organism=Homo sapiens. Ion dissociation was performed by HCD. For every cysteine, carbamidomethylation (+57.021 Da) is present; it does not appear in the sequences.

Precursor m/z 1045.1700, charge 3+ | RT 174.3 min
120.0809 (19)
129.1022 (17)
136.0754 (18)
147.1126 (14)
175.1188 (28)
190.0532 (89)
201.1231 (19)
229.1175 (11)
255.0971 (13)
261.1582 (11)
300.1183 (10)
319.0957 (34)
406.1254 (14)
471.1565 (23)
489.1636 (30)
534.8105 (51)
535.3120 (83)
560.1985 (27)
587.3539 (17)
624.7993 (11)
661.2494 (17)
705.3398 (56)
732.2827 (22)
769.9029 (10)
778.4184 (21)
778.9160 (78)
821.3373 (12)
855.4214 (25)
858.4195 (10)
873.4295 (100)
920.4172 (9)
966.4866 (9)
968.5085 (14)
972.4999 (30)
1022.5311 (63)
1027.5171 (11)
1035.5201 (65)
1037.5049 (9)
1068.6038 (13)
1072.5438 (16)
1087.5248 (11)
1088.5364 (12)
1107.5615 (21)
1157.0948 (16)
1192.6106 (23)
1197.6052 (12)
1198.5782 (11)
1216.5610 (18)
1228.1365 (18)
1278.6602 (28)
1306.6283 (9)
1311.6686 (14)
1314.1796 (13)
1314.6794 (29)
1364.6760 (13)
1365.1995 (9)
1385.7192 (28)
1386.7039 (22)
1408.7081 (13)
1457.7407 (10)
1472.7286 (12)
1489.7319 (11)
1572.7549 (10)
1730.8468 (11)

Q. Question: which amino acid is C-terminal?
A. Lysine, written K.

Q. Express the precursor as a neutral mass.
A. Applying (m/z − 1.00728) × 3 yields 3132.488 Da.

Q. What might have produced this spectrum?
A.
1. (+42.01)-M(+15.99)ESTATAAVAAELVSADKIEDVPAPSTSADK [confident, 99%]

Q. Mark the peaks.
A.
- y1-H2O+, 129.1022
- y1+, 147.1126
- b1+, 190.0532
- b2-CH4SO+, 255.0971
- b2+, 319.0957
- b3+, 406.1254
- b4-H2O+, 489.1636
- b5-H2O+, 560.1985
- b6-H2O+, 661.2494
- y7+, 705.3398
- b7-H2O+, 732.2827
- b8+, 821.3373
- y9-H2O+, 855.4214
- y9+, 873.4295
- b9+, 920.4172
- y10+, 972.4999
- y20-H2O++, 1027.5171
- y11+, 1087.5248
- y11+ isotope, 1088.5364
- y22++, 1107.5615
- y23++, 1157.0948
- y24++, 1192.6106
- y12-H2O+, 1198.5782
- y12+, 1216.5610
- y25++, 1228.1365
- y26++, 1278.6602
- y27++, 1314.1796
- y27++ isotope, 1314.6794
- y28++, 1364.6760
- y14+, 1457.7407
- y30++, 1472.7286
- y15+, 1572.7549
- y17+, 1730.8468

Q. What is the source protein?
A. Nuclear autoantigenic sperm protein (NASP, P49321), residues 3 to 33.

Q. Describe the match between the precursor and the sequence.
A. m/z (calc) = 1045.1746; error = -4.4 ppm.

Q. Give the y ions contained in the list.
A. y1, y7, y9, y10, y11, y12, y14, y15, y17, y22, y23, y24, y25, y26, y27, y28 and y30.